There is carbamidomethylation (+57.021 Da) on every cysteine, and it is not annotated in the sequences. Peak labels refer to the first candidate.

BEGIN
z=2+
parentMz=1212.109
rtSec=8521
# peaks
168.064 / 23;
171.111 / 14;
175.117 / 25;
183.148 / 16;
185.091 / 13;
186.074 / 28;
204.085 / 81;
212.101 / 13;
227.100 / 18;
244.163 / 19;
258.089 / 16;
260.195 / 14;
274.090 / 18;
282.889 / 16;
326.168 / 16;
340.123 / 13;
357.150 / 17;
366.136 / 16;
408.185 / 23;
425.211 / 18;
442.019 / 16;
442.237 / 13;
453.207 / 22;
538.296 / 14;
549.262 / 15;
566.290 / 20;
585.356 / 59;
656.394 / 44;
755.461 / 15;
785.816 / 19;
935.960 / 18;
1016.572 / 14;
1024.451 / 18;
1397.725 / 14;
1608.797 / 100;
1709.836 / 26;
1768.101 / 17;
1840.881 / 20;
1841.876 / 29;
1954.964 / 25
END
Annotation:
260.195 y2 +LK
585.356 y5 +PEV
656.394 y6 +A
755.461 y7 +V
1016.572 y9 +NF
1608.797 y14
1709.836 y15 +T
1840.881 y16 +M
357.150 b4
340.123 b4-17
453.207 b5-17
566.290 b6-17
326.168 int PEV
1841.876 y16 isotope
ID: ANNGLLMTPCYTANFVAPEVLK, probability 0.90
Molecular formula: C108H171N27O32S2
Monoisotopic mass: 2422.2025 Da
Matched intensity: 44%
Taxon: Sparus aurata
Observed mass: 2422.203 Da
Stretches of unproven order: A1-G4, P9-A13, N14-F15, P18-V20, L21-K22

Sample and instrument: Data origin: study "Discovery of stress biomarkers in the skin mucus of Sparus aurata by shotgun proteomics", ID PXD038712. The sample was taken from Sparus aurata. Recorded for this sample: material: skin mucus; treatment: hypoxia. The proteins were cleaved with trypsin. Acquisition was done on Q Exactive.